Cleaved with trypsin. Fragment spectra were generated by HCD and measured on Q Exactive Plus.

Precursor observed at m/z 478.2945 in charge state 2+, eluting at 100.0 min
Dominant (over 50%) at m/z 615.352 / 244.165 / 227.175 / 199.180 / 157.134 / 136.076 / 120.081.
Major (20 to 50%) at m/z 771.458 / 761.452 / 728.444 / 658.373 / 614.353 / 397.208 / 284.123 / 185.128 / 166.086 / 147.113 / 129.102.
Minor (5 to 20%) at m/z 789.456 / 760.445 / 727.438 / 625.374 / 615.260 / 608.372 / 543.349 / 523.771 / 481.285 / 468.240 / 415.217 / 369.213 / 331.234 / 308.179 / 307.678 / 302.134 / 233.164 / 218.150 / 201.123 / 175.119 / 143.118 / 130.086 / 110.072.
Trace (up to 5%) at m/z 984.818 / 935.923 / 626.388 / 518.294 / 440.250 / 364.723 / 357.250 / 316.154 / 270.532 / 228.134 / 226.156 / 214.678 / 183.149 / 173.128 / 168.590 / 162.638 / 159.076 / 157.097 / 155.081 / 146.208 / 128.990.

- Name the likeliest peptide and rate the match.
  {"ALIDSVIPK": "99%"}

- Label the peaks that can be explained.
  147.11 [y1]; 244.17 [y2]; 357.25 [y3]; 543.35 [y5]; 658.37 [y6]; 771.46 [y7]; 185.13 [b2]; 129.10 [y1-H2O]; 130.09 [y1-NH3]; 226.16 [y2-H2O]; 157.13 [a2]; 284.12 [DSV-H2O internal]; 302.13 [DSV internal]; 415.22 [IDSV internal]

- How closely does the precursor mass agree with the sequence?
  Theoretical m/z 478.2948; mass error -0.6 ppm.

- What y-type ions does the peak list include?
  y1, y2, y3, y5, y6 and y7.